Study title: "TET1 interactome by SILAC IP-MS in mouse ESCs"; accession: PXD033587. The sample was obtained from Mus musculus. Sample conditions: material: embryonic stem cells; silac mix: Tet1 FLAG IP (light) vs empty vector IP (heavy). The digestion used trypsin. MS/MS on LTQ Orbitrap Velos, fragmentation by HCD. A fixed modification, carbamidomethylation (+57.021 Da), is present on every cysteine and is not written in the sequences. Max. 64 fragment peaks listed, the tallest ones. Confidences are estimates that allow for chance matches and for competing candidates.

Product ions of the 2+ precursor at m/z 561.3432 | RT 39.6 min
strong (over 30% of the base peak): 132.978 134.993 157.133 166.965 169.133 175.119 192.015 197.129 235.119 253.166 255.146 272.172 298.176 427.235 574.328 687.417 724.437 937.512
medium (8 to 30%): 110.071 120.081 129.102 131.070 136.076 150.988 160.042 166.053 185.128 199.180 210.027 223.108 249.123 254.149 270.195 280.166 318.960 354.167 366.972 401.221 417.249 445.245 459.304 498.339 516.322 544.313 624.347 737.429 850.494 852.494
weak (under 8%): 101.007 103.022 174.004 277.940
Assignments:
  175.119 y1 +R
  272.172 y2 +P
  498.339 y4 +IL
  724.437 y6 +PE
  852.494 y7 +Q
  270.195 b2 +IR
  624.347 b5 +QPE
  737.429 b6 +I
  255.146 y2-NH3
  253.166 b2-NH3
  417.249 b7-NH3^2
ID: IRQPEILPR (confident)
Molecular formula: C50H88N16O13
Calculated monoisotopic mass: 1120.6717 Da
Precursor mass error: +0.2 ppm
Share of listed intensity explained: 22%
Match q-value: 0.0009
Precursor neutral mass: 1120.672 Da
Stretches of unproven order: I1-R2, P4-E5